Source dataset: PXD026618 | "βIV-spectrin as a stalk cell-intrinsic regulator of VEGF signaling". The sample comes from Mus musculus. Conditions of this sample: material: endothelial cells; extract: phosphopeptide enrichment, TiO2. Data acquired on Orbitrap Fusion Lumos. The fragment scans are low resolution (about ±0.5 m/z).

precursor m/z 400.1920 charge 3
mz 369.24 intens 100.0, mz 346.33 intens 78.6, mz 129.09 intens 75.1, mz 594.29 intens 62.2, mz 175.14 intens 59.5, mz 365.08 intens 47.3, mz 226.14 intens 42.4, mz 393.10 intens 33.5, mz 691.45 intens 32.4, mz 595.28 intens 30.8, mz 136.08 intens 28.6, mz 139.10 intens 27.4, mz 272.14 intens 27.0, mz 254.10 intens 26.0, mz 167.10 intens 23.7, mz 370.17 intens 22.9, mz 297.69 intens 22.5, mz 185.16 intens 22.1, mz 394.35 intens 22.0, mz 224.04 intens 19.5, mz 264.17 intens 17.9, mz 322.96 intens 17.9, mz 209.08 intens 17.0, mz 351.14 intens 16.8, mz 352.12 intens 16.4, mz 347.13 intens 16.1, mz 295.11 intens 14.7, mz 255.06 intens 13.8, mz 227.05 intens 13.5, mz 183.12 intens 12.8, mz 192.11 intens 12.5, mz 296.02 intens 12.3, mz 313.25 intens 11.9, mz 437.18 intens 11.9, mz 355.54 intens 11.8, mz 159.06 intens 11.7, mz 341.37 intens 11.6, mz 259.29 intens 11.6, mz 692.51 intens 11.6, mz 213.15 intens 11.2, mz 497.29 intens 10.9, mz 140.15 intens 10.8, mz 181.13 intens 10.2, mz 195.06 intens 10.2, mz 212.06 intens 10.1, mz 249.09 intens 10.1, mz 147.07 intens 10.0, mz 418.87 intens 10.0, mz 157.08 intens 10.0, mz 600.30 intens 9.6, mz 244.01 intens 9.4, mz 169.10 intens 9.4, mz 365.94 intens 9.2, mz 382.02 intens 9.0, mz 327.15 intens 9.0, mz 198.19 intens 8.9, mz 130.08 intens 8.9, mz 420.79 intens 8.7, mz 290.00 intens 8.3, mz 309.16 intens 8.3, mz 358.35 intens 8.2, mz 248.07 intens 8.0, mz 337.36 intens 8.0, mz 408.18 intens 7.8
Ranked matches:
* QDS[+79.9663]PPPKPPR | 99%
Mods: phosphorylation on S3; Chemical formula: C49H80N15O18P; Precursor error: -0.1 ppm; Share of listed intensity explained: 44%; Cleavages seen: 7 of 9; Source protein: Tyrosine-protein phosphatase non-receptor type 12 (Ptpn12, P35831); Position in protein: 329-338; Species: Mus musculus; Measured neutral mass: 1197.554 Da; Residues the ladder does not order: Q1-D2, S3-P4
Peak annotations: y1 175.14 | y2 272.14 | y3 369.24 | y4 497.29 | y5 594.29 | y5²⁺ 297.69 | y6 691.45 | y6²⁺ 346.33 | b2 244.01 | b2-H2O 226.14 | b3-H2O 393.10 | b5-H3PO4²⁺ or y2-H2O 254.10 | y3 iso1 370.17 | y5 iso1 595.28 | y6 iso1 692.51